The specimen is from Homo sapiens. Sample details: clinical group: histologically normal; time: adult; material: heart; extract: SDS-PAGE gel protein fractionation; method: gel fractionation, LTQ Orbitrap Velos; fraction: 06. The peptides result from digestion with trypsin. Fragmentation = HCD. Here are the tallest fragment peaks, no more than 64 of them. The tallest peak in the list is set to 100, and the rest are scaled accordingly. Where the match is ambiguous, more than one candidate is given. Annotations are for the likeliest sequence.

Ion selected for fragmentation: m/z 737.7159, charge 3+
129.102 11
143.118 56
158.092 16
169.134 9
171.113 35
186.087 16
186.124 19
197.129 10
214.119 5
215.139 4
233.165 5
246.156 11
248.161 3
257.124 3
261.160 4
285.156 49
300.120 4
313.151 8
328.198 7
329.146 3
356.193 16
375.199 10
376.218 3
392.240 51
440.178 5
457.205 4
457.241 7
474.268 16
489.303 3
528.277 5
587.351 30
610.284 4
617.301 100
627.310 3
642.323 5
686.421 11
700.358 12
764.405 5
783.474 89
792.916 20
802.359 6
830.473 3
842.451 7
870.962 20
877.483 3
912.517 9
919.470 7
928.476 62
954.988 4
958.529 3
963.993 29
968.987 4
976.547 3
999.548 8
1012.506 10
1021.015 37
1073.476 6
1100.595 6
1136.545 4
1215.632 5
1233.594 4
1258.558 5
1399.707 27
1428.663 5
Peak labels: 246.156 -> y_2, 375.199 -> y_3, 474.268 -> y_4, 587.351 -> y_5, 686.421 -> y_6, 783.474 -> y_7, 392.240 -> y_7^2, 912.517 -> y_8, 999.548 -> y_9, 1100.595 -> y_10, 1215.632 -> y_11, 1399.707 -> y_13, 700.358 -> y_13^2, 764.405 -> y_14^2, 792.916 -> y_15^2, 842.451 -> y_16^2, 870.962 -> y_17^2, 928.476 -> y_18^2, 963.993 -> y_19^2, 1021.015 -> y_20^2, 171.113 -> b_2, 285.156 -> b_3, 356.193 -> b_4, 627.310 -> b_7, 1428.663 -> b_15, 158.092 -> y_1-17, 457.241 -> y_4-17, 919.470 -> y_18-18^2, 954.988 -> y_19-18^2, 1012.506 -> y_20-17^2, 610.284 -> b_7-17, 143.118 -> a_2, 328.198 -> a_4, 169.134 -> internal-PV-28, 186.087 -> internal-NA, 186.124 -> internal-GK, 197.129 -> internal-PV, 214.119 -> internal-VN, 300.120 -> internal-PSD, 329.146 -> internal-N(deam)GVG
Potential peptides:
1. AVNAN(deam)GVGKPSDTSEPVLVEAR: secure
Chemical formula: C93H155N27O35
Explained intensity: 78%
Source protein: Myomesin-2 (MYOM2, P54296)
Location: 889-910
Species: Homo sapiens
Residues whose order the peaks leave open: A1-V2, P10-S11, A21-R22